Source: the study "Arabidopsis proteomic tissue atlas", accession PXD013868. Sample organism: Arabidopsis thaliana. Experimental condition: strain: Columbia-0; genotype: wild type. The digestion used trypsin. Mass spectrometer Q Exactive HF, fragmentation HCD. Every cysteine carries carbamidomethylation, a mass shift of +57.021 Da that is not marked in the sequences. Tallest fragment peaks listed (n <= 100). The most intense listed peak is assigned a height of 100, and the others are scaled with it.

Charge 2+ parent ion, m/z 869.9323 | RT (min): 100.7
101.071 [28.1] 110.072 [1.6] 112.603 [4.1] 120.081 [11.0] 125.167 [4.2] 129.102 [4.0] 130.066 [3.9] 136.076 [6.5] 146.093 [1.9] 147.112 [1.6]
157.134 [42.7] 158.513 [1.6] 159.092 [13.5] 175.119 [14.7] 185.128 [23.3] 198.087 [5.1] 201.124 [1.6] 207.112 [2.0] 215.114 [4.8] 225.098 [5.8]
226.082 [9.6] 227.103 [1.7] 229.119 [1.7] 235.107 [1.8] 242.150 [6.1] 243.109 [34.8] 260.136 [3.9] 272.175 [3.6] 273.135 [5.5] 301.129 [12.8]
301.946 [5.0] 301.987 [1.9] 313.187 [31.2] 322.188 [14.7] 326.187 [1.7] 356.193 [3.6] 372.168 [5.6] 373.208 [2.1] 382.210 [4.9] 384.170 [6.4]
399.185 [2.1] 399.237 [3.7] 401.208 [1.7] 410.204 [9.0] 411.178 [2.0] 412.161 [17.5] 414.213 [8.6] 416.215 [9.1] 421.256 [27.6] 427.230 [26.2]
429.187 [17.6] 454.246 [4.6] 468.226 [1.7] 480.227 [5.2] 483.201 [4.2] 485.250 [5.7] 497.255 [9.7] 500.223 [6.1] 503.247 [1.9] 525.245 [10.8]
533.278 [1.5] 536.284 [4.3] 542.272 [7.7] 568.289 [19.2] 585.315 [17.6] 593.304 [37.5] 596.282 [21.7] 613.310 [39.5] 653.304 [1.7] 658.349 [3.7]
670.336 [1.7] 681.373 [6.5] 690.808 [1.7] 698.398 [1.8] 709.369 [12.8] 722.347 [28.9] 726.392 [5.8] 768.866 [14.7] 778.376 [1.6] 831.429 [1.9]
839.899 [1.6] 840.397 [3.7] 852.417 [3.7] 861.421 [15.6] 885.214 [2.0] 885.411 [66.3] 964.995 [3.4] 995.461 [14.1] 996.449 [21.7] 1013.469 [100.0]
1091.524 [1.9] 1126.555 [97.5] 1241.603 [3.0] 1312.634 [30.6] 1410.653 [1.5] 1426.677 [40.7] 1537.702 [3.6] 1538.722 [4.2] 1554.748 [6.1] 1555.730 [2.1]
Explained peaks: 1013.469: y8, 1126.555: y9, 885.411: y7, 157.134: a2, 1426.677: y11, 613.310: b5, 593.304: y5, 243.109: QN internal, 313.187: b3, 1312.634: y10, 722.347: y6, 101.071: Q immonium, 421.256: y3, 427.230: b4, 185.128: b2, 996.449: y8-NH3, 596.282: b5-NH3, 585.315: a5, 429.187: QNW internal, 861.421: parent-NH3^2, 768.866: y12-H2O^2, 322.188: y2, 175.119: y1, 995.461: y8-H2O, 159.092: W immonium, 709.369: b6-NH3, 301.129: NW internal, 120.081: F immonium, 410.204: b4-NH3, 414.213: NWI internal, 542.272: IQNW internal, 136.076: Y immonium, 1554.748: y12, 242.150: IQ internal, 726.392: b6, 273.135: NW-CO internal, 215.114: QN-CO internal, 536.284: y4, 399.237: a4, 356.193: IQN internal, 1537.702: y12-NH3, 698.398: a6
Best match: AIQNWIQYEGDVFR (0.99)
PTMs: none; Formula: C80H115N21O23; Precursor mass error: +1.5 ppm; Cleavages seen: 12 of 13; Taxon: Arabidopsis thaliana; Order not shown by the fragments: A1-I2